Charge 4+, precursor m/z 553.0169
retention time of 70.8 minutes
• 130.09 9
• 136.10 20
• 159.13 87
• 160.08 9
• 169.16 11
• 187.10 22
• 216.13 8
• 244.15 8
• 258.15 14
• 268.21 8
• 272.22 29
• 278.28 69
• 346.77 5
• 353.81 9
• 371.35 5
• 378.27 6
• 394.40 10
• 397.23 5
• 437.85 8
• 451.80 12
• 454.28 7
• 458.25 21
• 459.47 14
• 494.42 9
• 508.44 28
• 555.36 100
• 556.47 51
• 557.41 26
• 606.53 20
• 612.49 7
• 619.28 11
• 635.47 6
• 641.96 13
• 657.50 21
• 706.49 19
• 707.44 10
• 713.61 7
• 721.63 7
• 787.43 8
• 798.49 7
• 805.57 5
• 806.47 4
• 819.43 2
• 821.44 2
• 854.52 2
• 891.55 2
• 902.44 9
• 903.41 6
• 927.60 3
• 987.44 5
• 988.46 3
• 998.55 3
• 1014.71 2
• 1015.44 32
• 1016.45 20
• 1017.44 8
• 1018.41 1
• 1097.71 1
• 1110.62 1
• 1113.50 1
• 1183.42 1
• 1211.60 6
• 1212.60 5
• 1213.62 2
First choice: MHFVHCFLPVAEGWPGEPR [0.99]
PTMs: none
Chemical formula: C103H145N27O24S2
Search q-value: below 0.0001
Organism: Mus musculus
Neutral mass: 2208.038 Da
Order not fixed by the main ion series: M1-V4, H5-C6, G16-E17, P18-R19
Ion assignments:
• 130.09 9 = n/a
• 136.10 20 = n/a
• 159.13 87 = imm W
• 160.08 9 = n/a
• 169.16 11 = n/a
• 187.10 22 = n/a
• 216.13 8 = n/a
• 244.15 8 = n/a
• 258.15 14 = b4++
• 268.21 8 = n/a
• 272.22 29 = y2
• 278.28 69 = y5++
• 346.77 5 = n/a
• 353.81 9 = n/a
• 371.35 5 = y6++
• 378.27 6 = b6++
• 394.40 10 = n/a
• 397.23 5 = n/a
• 437.85 8 = n/a
• 451.80 12 = b7++
• 454.28 7 = n/a
• 458.25 21 = y4
• 459.47 14 = n/a
• 494.42 9 = n/a
• 508.44 28 = b8++
• 555.36 100 = y5
• 556.47 51 = n/a
• 557.41 26 = n/a
• 606.53 20 = b10++
• 612.49 7 = n/a
• 619.28 11 = n/a
• 635.47 6 = n/a
• 641.96 13 = b11++
• 657.50 21 = n/a
• 706.49 19 = b12++
• 707.44 10 = n/a
• 713.61 7 = n/a
• 721.63 7 = n/a
• 787.43 8 = n/a
• 798.49 7 = y7
• 805.57 5 = n/a
• 806.47 4 = n/a
• 819.43 2 = n/a
• 821.44 2 = n/a
• 854.52 2 = n/a
• 891.55 2 = n/a
• 902.44 9 = b7
• 903.41 6 = b7 isotope
• 927.60 3 = y8
• 987.44 5 = n/a
• 988.46 3 = n/a
• 998.55 3 = y9
• 1014.71 2 = n/a
• 1015.44 32 = b8
• 1016.45 20 = b8 isotope
• 1017.44 8 = n/a
• 1018.41 1 = n/a
• 1097.71 1 = y10
• 1110.62 1 = n/a
• 1113.50 1 = n/a
• 1183.42 1 = n/a
• 1211.60 6 = b10
• 1212.60 5 = b10 isotope
• 1213.62 2 = n/a

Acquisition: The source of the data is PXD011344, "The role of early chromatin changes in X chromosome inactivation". The material is from Mus musculus. Experimental condition: strain: TX1072 female embryonic stem cell line or derived clone; material: embryonic stem cell nuclear extract; extract: anti-FLAG immunoprecipitation, on-bead digest. Digestion: trypsin. Note that the data were acquired on Orbitrap Fusion with HCD fragmentation. Fragment m/z values are accurate only to about 0.5.